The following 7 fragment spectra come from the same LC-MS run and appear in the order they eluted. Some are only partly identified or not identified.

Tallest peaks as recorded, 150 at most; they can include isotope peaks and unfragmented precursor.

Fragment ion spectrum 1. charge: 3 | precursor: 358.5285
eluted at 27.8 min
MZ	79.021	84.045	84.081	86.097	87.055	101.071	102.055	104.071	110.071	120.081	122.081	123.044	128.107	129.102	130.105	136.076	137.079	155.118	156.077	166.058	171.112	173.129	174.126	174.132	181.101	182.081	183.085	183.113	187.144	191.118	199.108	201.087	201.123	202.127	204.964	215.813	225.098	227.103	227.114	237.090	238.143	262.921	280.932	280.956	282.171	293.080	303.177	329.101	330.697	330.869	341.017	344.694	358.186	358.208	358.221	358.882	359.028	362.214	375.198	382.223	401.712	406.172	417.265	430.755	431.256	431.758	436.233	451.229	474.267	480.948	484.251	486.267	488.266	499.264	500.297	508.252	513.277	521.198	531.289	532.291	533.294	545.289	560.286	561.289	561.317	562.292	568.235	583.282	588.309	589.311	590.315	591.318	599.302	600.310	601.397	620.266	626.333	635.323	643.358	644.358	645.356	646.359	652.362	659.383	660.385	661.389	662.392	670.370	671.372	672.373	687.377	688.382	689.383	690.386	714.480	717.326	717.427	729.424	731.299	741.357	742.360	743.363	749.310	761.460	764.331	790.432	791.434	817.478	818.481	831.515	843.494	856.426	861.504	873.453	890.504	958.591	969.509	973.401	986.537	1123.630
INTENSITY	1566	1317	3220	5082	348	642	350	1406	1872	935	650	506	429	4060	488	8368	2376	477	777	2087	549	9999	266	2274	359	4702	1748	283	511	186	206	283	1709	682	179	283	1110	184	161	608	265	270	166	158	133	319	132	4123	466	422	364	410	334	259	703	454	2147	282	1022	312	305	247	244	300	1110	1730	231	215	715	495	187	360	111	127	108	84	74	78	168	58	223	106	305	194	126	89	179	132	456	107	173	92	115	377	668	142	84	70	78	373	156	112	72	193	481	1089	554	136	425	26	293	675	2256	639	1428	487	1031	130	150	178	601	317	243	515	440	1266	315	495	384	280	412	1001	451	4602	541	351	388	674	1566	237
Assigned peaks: 375.198 -> y3 +REA, 474.267 -> y4 +V, 588.309 -> y5 +N, 873.453 -> y7 +RE, 986.537 -> y8 +I, 201.123 -> b2 +SI, 486.267 -> b4 +RE, 600.310 -> b5 +N, 201.087 -> y2-18, 856.426 -> y7-17, 969.509 -> y8-17, 183.113 -> b2-18, 583.282 -> b5-17, 484.251 -> b8-17^2, 173.129 -> a2, 499.264 -> int(RENV), 513.277 -> int(IREN), 84.045 -> imm. E-18, 86.097 -> imm. L/I, 87.055 -> imm. N, 102.055 -> imm. E, 174.132 -> a2 isotope, 589.311 -> y5 isotope
ID: SIRENVREA, probable, 90%

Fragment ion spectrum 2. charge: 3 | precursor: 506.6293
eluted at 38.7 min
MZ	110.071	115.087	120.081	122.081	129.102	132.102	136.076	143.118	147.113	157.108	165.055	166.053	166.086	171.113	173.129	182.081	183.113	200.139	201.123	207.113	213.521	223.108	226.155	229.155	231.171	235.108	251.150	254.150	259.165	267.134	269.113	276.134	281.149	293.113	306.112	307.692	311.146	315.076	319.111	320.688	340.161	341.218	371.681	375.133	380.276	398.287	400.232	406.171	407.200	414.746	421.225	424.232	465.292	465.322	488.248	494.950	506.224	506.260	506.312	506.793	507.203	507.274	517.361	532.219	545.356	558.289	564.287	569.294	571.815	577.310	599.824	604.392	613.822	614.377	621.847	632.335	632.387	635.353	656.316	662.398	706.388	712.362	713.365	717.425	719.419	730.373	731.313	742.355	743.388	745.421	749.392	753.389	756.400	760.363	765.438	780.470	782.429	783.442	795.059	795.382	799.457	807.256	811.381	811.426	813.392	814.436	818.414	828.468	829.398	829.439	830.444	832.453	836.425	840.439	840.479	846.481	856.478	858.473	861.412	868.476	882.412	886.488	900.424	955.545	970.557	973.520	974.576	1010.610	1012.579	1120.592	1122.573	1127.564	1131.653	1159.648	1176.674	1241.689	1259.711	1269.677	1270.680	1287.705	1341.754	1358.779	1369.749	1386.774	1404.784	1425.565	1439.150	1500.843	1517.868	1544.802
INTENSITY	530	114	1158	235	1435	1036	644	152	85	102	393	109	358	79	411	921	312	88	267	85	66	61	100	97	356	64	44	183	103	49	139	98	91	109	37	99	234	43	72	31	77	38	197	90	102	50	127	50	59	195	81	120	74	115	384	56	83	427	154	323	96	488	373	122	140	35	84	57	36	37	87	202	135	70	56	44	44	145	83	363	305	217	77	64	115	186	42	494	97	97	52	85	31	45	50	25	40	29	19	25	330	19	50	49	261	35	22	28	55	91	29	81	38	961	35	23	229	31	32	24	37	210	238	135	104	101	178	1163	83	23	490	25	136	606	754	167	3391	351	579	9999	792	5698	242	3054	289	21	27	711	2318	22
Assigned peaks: 132.102 -> y1 +I, 231.171 -> y2 +V, 662.398 -> y5 +RFQ, 799.457 -> y6 +H, 400.232 -> y6^2, 886.488 -> y7 +S, 973.520 -> y8 +S, 1120.592 -> y9 +F, 398.287 -> b3 +RKL, 545.356 -> b4 +F, 632.387 -> b5 +S, 719.419 -> b6 +S, 856.478 -> b7 +H, 1012.579 -> b8 +R, 1159.648 -> b9 +F, 1287.705 -> b10 +Q, 1386.774 -> b11 +V, 341.218 -> y3-18, 782.429 -> y6-17, 868.476 -> y7-18, 380.276 -> b3-18, 614.377 -> b5-18, 307.692 -> b5-18^2, 571.815 -> b9-17^2, 1270.680 -> b10-17, 635.353 -> b10-18^2, 1369.749 -> b11-17, 517.361 -> a4, 604.392 -> a5, 1131.653 -> a9, 1259.711 -> a10, 1358.779 -> a11, 1517.868 -> precursor, 207.113 -> int(FS-28), 235.108 -> int(FS), 276.134 -> int(FQ), 569.294 -> int(HRFQ), 110.071 -> imm. H, 120.081 -> imm. F
ID: RKLFSSHRFQVI, secure, 99%

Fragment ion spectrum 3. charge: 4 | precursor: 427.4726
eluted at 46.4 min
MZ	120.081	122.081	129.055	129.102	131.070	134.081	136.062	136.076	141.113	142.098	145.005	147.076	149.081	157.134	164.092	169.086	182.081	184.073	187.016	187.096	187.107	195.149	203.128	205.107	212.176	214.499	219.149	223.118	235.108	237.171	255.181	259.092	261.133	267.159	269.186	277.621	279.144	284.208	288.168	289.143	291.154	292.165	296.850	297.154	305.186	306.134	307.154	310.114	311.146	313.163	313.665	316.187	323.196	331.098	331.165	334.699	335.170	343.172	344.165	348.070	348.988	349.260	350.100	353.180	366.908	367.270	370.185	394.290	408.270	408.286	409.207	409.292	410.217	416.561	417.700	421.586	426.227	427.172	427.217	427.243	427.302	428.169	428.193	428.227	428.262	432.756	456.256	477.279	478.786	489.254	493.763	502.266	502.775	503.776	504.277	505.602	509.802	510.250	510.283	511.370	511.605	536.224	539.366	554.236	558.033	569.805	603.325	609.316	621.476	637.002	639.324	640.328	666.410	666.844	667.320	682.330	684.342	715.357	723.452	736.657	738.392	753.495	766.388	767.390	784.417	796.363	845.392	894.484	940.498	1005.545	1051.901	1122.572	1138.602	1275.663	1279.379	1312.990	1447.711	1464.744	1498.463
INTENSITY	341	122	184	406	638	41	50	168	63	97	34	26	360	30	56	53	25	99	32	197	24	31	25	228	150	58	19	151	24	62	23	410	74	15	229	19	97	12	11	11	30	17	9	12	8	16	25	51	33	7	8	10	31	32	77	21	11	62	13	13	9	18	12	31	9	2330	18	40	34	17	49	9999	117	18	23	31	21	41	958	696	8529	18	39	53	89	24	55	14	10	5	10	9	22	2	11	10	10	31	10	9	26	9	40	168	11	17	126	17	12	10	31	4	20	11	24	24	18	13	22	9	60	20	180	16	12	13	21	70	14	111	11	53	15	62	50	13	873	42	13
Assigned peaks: 147.076 -> y1 +Q, 343.172 -> b3 +ARD, 456.256 -> b4 +I, 603.325 -> b5 +F, 766.388 -> b6 +Y, 894.484 -> b7 +K, 1138.602 -> b9 +PF, 569.805 -> b9^2, 1275.663 -> b10 +H, 666.844 -> b11^2 +G, 1447.711 -> b12 +D, 796.363 -> y7-17, 715.357 -> b12-18^2, 428.262 -> a4, 738.392 -> a6, 120.081 -> imm. F, 136.076 -> imm. Y, 767.390 -> b6 isotope
ID: ARDIFYKPFHGDIQ, uncertain, 60%

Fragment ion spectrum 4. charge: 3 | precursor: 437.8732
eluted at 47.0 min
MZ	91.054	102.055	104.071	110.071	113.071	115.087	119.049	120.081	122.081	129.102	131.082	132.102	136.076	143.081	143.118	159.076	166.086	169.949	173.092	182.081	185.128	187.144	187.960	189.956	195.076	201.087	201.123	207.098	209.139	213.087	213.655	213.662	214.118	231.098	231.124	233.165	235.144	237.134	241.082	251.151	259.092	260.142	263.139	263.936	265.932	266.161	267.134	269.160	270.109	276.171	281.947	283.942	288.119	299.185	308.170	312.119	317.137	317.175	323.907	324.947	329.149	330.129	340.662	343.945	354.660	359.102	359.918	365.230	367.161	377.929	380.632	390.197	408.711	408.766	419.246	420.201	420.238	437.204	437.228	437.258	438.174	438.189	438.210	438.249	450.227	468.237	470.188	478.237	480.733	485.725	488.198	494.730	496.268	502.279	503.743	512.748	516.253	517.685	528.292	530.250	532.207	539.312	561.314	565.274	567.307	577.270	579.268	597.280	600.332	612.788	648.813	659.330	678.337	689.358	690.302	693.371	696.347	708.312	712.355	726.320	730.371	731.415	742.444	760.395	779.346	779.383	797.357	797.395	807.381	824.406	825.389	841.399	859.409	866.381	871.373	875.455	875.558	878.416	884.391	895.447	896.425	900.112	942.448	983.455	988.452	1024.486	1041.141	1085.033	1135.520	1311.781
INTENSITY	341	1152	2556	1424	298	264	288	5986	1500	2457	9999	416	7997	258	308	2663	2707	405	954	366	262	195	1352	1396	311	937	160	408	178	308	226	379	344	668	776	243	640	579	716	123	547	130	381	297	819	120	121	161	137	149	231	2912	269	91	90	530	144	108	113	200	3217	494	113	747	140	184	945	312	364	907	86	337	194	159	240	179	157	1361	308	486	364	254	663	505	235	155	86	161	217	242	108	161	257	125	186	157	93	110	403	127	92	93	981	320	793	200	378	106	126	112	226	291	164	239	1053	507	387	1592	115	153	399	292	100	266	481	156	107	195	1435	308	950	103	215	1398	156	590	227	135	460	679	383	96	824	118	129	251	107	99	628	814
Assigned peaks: 166.086 -> y1 +F, 329.149 -> y2 +Y, 565.274 -> y4 +HV, 693.371 -> y5 +K, 824.406 -> y6 +M, 895.447 -> y7 +A, 1024.486 -> y8 +E, 512.748 -> y8^2, 577.270 -> y9^2 +E, 612.788 -> y10^2 +A, 159.076 -> b2 +SA, 288.119 -> b3 +E, 488.198 -> b5 +EA, 884.391 -> b8 +MKH, 983.455 -> b9 +V, 807.381 -> y6-17, 878.416 -> y7-17, 503.743 -> y8-18^2, 1135.520 -> y9-18, 270.109 -> b3-18, 470.188 -> b5-18, 866.381 -> b8-18, 131.082 -> a2, 173.092 -> int(AE-28), 201.087 -> int(AE), 209.139 -> int(HV-28), 231.098 -> int(EE-28), 235.144 -> int(VY-28), 237.134 -> int(HV), 241.082 -> int(EE-18), 259.092 -> int(EE), 260.142 -> int(MK), 263.139 -> int(VY), 266.161 -> int(KH), 312.119 -> int(AEE-18), 330.129 -> int(AEE), 365.230 -> int(KHV), 468.237 -> int(AMKH), 496.268 -> int(MKHV), 528.292 -> int(KHVY), 102.055 -> imm. E, 110.071 -> imm. H, 120.081 -> imm. F, 136.076 -> imm. Y
ID: SAEEAMKHVYF, secure, 99%

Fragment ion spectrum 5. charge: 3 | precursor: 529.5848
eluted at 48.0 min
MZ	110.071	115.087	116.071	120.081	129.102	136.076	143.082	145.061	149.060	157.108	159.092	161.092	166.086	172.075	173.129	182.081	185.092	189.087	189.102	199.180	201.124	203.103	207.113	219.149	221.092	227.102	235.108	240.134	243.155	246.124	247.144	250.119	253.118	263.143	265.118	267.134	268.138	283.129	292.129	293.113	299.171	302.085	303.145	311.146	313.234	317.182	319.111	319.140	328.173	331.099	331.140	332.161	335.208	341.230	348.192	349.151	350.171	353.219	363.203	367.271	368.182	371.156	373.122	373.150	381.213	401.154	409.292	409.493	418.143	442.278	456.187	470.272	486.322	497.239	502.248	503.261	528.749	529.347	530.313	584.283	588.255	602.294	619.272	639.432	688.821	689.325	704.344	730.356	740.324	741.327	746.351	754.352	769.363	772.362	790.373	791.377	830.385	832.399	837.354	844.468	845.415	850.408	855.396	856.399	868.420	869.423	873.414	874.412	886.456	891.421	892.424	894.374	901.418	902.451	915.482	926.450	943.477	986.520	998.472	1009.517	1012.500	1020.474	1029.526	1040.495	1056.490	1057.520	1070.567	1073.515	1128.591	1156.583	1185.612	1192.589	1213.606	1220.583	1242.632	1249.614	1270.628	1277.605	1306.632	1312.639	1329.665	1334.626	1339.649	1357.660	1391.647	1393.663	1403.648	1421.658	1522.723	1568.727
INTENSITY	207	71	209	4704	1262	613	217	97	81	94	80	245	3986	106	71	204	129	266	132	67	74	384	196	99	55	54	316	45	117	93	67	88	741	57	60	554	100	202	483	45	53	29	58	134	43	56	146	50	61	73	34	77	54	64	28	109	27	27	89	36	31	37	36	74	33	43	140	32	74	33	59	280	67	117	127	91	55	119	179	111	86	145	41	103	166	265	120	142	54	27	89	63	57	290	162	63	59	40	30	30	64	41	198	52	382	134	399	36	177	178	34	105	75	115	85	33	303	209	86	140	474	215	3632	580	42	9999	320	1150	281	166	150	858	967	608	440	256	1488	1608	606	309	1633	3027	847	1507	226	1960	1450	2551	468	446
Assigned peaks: 166.086 -> y1 +F, 253.118 -> y2 +S, 341.230 -> b3 +RAI, 470.272 -> b4 +E, 746.351 -> b6 +M[Oxidation]E, 902.451 -> b7 +R, 1073.515 -> b9 +GN, 1220.583 -> b10 +F, 1277.605 -> b11 +G, 1334.626 -> b12 +G, 1421.658 -> b13 +S, 235.108 -> y2-18, 292.129 -> y3-18, 349.151 -> y4-18, 1009.517 -> b9-64, 1056.490 -> b9-17, 1156.583 -> b10-64, 1213.606 -> b11-64, 1270.628 -> b12-64, 1357.660 -> b13-64, 1403.648 -> b13-18, 313.234 -> a3, 442.278 -> a4, 1192.589 -> a10, 1249.614 -> a11, 1306.632 -> a12, 1393.663 -> a13, 319.140 -> int(GNF), 328.173 -> int(RGN), 120.081 -> imm. F
ID: RAIEM[Oxidation]ERGNFGGSF, secure, 99%
Apparently also in the isolation window: STKWGETTF, 2+, precursor 528.75. Ions: 189.087 -> b2, 267.134 -> y2, 317.182 -> b3, 368.182 -> y3, 503.261 -> b4, 689.325 -> b6, 740.324 -> y6, 790.373 -> b7, 868.420 -> y7, 891.421 -> b8

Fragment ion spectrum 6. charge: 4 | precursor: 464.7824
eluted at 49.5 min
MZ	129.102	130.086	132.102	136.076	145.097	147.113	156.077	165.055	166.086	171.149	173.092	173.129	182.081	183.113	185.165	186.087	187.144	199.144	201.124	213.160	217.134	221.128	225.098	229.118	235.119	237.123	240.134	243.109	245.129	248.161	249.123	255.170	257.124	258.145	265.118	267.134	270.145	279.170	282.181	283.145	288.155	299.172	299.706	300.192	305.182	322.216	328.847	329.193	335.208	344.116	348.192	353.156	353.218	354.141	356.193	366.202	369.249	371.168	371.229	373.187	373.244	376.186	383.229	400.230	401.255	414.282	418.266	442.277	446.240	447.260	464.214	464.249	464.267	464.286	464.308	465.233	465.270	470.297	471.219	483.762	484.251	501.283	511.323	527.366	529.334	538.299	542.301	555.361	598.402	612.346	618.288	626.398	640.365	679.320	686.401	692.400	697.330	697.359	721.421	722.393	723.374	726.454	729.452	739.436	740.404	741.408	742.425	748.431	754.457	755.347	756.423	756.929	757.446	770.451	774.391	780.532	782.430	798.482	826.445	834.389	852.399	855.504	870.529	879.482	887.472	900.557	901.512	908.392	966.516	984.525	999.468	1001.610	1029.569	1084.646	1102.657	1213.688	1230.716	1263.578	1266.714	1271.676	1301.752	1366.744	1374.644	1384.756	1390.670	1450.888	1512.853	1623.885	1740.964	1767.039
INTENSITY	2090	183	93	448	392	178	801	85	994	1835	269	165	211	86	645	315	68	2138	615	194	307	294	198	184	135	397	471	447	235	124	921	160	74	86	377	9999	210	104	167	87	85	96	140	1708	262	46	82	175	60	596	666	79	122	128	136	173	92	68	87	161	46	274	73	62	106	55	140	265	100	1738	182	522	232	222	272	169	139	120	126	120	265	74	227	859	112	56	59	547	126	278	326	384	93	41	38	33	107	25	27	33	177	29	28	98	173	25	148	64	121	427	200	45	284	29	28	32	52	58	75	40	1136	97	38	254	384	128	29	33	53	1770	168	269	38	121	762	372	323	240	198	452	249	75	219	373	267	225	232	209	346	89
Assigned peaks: 147.113 -> y1 +K, 248.161 -> y2 +T, 305.182 -> y3 +G, 418.266 -> y4 +L, 900.557 -> y8, 1001.610 -> y9 +T, 1102.657 -> y10 +T, 1230.716 -> y11 +Q, 1301.752 -> y12 +A, 173.092 -> b2 +AT, 329.193 -> b3 +R, 442.277 -> b4 +L, 555.361 -> b5 +L, 626.398 -> b6 +A, 754.457 -> b7 +Q, 855.504 -> b8 +T, 447.260 -> b12^3, 129.102 -> y1-18, 130.086 -> y1-17, 288.155 -> y3-17, 201.124 -> y4-17^2, 770.451 -> y7-17, 1084.646 -> y10-18, 1213.688 -> y11-17, 145.097 -> a2, 414.282 -> a4, 527.366 -> a5, 598.402 -> a6
ID: ATRLLAQTTLRNVLGTK, secure, 99%
Apparently also in the isolation window: IVEKLSSLPFQKIQHS, 4+, precursor 464.27. Ions: 213.160 -> b2, 243.109 -> y2, 371.168 -> y3, 470.297 -> b4, 484.251 -> y4, 612.346 -> y5, 740.404 -> y6, 757.446 -> b7, 870.529 -> b8, 887.472 -> y7, 984.525 -> y8, 1271.676 -> y11, 1384.756 -> y12, 1512.853 -> y13, 1740.964 -> y15

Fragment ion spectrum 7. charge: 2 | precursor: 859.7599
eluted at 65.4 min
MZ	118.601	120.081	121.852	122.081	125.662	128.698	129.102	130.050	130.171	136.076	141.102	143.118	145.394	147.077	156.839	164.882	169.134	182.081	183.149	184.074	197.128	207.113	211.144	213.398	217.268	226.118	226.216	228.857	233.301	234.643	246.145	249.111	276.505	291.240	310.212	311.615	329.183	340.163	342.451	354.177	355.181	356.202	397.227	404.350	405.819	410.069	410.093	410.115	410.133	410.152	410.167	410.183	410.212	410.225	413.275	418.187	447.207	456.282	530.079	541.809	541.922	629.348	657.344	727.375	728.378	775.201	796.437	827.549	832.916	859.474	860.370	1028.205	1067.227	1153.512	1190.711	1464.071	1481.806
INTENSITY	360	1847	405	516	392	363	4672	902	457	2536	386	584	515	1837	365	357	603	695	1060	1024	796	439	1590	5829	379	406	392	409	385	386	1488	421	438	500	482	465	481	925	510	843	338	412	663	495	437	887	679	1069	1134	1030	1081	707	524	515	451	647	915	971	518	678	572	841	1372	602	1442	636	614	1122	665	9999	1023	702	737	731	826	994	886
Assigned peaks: -
ID: unknown

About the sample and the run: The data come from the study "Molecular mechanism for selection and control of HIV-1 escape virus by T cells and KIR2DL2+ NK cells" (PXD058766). The study's record names Homo sapiens and Human immunodeficiency virus 1. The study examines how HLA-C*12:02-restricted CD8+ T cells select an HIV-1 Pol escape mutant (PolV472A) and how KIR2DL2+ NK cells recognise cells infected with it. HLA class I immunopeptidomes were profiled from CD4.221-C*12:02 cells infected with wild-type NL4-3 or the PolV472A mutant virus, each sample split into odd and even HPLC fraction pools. The sample: strain: CD4.221-C*12:02; material: B lymphoblastoid cells; treatment: HIV-1 NL4-3 PolV472A infection; genotype: virus Pol V472A mutant; time: 3 days post infection; extract: HLA class I peptides (W6/32 immunoprecipitation); fraction: odd fraction pool. Measurement was carried out with no protease digestion. The instrument was Q Exactive HF.